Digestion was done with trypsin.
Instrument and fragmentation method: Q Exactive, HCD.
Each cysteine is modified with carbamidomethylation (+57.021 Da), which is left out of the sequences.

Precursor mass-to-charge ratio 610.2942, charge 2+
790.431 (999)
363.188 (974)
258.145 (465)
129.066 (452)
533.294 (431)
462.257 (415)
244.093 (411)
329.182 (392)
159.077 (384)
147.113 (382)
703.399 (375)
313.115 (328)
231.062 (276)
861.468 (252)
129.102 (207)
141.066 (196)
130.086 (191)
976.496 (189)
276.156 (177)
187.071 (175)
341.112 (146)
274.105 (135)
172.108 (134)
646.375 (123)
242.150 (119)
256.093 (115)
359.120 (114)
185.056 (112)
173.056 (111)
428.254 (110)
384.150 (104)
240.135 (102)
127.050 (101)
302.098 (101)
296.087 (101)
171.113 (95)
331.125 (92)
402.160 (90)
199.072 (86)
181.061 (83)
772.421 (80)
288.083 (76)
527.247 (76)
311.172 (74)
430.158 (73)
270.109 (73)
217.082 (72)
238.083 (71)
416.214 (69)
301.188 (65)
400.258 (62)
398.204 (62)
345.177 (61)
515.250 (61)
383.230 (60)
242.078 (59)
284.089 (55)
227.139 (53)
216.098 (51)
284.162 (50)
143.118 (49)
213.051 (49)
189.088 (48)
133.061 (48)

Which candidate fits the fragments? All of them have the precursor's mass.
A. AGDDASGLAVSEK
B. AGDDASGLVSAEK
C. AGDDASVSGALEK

A = AGDDASGLAVSEK.

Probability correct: 0.99
Ion assignments: b2 = 129.066, y1-H2O = 129.102, y1-NH3 = 130.086, int. AS-H2O = 141.066, int. GL-CO = 143.118, y1 = 147.113, int. AS = 159.077, int. GL = 171.113, int. GD = 173.056, int. DA = 187.071, int. SE-CO = 189.088, int. SE-H2O = 199.072, a3 = 216.098, int. SE = 217.082, int. DD = 231.062, int. GLA = 242.150, b3 = 244.093, int. DAS-H2O = 256.093, y2-H2O = 258.145, int. DAS = 274.105, y2 = 276.156, int. GDD = 288.083, int. DDA = 302.098, int. ASGL = 329.182, a4 = 331.125, b4-H2O = 341.112, y3-H2O = 345.177, b4 = 359.120, y3 = 363.188, a5 = 402.160, b5 = 430.158, y4 = 462.257, y5 = 533.294, y6 = 646.375, y7 = 703.399, y8-H2O = 772.421, y8 = 790.431, y9 = 861.468, y10 = 976.496